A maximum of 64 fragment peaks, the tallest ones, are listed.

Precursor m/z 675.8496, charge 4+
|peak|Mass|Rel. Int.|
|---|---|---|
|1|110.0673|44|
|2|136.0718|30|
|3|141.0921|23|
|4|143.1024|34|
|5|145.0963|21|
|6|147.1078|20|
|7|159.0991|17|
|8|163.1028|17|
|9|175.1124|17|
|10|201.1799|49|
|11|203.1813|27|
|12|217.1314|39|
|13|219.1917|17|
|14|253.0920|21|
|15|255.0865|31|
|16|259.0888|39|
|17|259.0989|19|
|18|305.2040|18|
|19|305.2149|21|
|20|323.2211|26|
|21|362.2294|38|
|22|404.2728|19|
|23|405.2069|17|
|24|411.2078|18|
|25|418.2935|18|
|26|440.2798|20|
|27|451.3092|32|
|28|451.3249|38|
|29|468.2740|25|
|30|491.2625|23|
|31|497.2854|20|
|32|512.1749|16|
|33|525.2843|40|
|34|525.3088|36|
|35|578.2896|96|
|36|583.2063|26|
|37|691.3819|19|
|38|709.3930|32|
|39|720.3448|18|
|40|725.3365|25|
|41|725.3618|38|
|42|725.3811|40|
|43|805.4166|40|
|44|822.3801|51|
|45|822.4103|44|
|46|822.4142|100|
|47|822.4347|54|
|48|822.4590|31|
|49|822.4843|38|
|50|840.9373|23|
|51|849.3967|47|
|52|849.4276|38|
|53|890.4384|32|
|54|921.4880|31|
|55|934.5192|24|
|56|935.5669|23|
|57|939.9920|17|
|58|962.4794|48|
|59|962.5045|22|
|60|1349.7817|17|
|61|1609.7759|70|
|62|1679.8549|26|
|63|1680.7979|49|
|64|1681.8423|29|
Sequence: [iTRAQ8plex]-GYPSLIYSGDHDAVVPFSSTQR, 0.99
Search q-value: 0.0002 | Measured neutral mass: 2699.369 Da | Order not shown by the fragments: Y2-S4, Y7-D12, S19-R22
Peak annotations:
mz,ion
491.2625,y4
578.2896,y5
725.3618,y6
822.4103,y7
921.4880,y8
362.2294,b1
709.3930,b4
822.4590,b5
935.5669,b6
1609.7759,b12
1680.7979,b13
890.4384,b14^2+
939.9920,b15^2+
691.3819,b4-18
305.2149,cleaved tag

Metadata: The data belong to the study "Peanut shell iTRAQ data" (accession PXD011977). Sample: Arachis hypogaea. The protein sample was treated with trypsin for digestion. Acquired on TripleTOF 5600.